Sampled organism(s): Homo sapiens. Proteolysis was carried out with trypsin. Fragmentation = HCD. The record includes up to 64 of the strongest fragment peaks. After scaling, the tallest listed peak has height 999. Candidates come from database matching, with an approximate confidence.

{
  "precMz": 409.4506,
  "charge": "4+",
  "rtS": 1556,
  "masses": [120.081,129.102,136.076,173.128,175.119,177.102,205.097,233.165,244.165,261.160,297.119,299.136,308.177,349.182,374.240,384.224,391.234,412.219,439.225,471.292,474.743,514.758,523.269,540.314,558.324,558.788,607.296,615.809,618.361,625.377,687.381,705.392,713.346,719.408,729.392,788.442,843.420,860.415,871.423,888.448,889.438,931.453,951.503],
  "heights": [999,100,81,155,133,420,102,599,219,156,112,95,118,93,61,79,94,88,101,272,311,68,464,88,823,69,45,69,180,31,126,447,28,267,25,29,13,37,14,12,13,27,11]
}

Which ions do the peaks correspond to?
- y1, 175.119
- y4++, 308.177
- y6++, 439.225
- y7++, 474.743
- y8++, 523.269
- y8+++, 349.182
- y9++, 558.788
- y10++, 615.809
- b2, 205.097
- y5-NH3, 713.346
- y6-NH3, 860.415
- y7-NH3, 931.453
- y8-NH3++, 514.758
- y10-NH3++, 607.296
- a2, 177.102
- Imm-F, 120.081

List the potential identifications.
GFEANAPAFDRHFR - 99%

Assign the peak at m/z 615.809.
m/z 615.809 is labelled y10++, which refers to the last 10 residues (NAPAFDRHFR), charge 2+.

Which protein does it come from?
Synaptojanin-1 (SYNJ1, O43426), residues 274 to 287.

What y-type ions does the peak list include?
y1, y4, y6, y7, y8, y9 and y10.